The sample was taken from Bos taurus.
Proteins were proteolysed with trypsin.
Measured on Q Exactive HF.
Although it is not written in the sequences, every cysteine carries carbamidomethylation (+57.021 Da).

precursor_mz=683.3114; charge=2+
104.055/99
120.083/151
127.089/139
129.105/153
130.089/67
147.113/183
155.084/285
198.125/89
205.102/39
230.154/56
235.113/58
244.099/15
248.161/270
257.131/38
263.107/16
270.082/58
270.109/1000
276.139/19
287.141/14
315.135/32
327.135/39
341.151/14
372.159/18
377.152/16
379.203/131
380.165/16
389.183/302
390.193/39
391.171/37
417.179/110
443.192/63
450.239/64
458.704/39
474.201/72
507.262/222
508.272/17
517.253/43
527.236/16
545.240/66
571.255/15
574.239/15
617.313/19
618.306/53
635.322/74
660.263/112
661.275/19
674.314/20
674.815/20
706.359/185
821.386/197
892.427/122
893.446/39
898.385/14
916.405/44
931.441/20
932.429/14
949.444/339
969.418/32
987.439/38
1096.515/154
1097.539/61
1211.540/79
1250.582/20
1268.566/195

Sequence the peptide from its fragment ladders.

The neutral mass of the precursor (m/z 683.3114, 2+) is 1364.608 Da.

In the y series, reading runs from the C-terminus and begins at water plus a proton (19.018):
y1 147.113: +128.095 = K
y2 248.161: +101.048 = T
y3 379.203: +131.042 = M
y4 450.239: +71.036 = A
y5 507.262: +57.023 = G
y6 635.322: +128.060 = Q
y7 706.359: +71.037 = A
y8 821.386: +115.027 = D
y9 892.427: +71.041 = A
y10 949.444: +57.017 = G
y11 1096.515: +147.071 = F
y12 1211.540: +115.025 = D
y13 1268.566: +57.026 = G
From: last y ion; to: whole peptide (MH+); difference: 97.05 = P

Reading from the N-terminal end, the b series starts at a proton (1.007):
b2 155.084: +154.077 = tentatively G + P, order unknown
b3 270.109: +115.025 = D
b4 417.179: +147.070 = F
b5 474.201: +57.022 = G
b6 545.240: +71.039 = A
b7 660.263: +115.023 = D

Match: PGDFGADAQGAMTK, calculated mass 1364.603 Da.

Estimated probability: 0.99
Ions assigned:
- b(3), 270.109
- y(10), 949.444
- a(4), 389.183
- b(2), 155.084
- y(2), 248.161
- y(5), 507.262
- y(8), 821.386
- y(13), 1268.566
- y(7), 706.359
- y(1), 147.113
- y(11), 1096.515
- y(1)-H2O, 129.105
- imm. F, 120.083
- a(2), 127.089
- y(3), 379.203
- y(9), 892.427
- b(7), 660.263
- b(4), 417.179
- imm. M, 104.055
- y(12), 1211.540
- y(6), 635.322
- b(5), 474.201
- y(1)-NH3, 130.089
- b(6), 545.240
- y(4), 450.239
- y(2)-H2O, 230.154
- b(11)-H2O, 969.418
- y(10)-H2O, 931.441
- y(6)-H2O, 617.313